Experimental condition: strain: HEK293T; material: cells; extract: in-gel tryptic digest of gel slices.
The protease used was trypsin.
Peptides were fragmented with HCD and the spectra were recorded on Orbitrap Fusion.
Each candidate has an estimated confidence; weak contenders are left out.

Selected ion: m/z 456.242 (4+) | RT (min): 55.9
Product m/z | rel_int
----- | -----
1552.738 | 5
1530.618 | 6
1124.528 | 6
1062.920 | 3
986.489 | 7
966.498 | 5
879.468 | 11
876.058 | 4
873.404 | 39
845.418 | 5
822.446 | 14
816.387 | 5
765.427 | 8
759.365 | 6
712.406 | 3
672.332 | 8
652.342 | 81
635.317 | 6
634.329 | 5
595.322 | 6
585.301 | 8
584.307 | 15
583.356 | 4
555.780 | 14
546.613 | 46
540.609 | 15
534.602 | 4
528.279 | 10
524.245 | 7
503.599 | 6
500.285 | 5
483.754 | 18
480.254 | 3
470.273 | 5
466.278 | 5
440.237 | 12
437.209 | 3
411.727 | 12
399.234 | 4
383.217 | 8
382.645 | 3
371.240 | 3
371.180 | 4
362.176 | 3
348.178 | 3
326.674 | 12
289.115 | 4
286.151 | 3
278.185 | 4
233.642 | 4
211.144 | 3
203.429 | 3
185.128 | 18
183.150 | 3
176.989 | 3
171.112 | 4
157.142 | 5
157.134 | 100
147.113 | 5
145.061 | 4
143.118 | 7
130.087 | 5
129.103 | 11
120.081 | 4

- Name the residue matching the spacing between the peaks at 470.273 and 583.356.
  The two peaks differ by 113.083; this matches leucine or isoleucine (L/I), residue mass 113.084.

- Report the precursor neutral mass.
  Neutral mass = 4 × (m/z − 1.00728) = 1820.939 Da.

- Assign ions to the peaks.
  147.113 -> y1+, 466.278 -> y3+, 233.642 -> y3++, 595.322 -> y4+, 652.342 -> y5+, 326.674 -> y5++, 765.427 -> y6+, 383.217 -> y6++, 822.446 -> y7+, 411.727 -> y7++, 879.468 -> y8+, 440.237 -> y8++, 966.498 -> y9+, 483.754 -> y9++, 555.780 -> y11++, 503.599 -> y14+++, 546.613 -> y15+++, 584.307 -> y16+++, 185.128 -> b2+, 470.273 -> b4+, 583.356 -> b5+, 129.103 -> y1-H2O+, 130.087 -> y1-NH3+, 634.329 -> y5-H2O+, 635.317 -> y5-NH3+, 157.134 -> a2+, 143.118 -> int. GI-CO, 145.061 -> int. GS, 171.112 -> int. GI, 286.151 -> int. ER, 289.115 -> int. GSSG, 399.234 -> int. IER, 528.279 -> int. ERLE

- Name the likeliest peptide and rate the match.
  AIERLEGSSGGIGERYK
Chance of being right: 99%

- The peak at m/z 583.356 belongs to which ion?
  Ion: b5+. m/z: 583.356. Corresponds to the first 5 residues (AIERL), charge 1+.

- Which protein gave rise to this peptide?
  PAX3- and PAX7-binding protein 1 (PAXBP1, Q9Y5B6), residues 426 to 442.

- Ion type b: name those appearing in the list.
  b2, b4 and b5.

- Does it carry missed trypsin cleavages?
  Uncut after R4 and R15; total 2.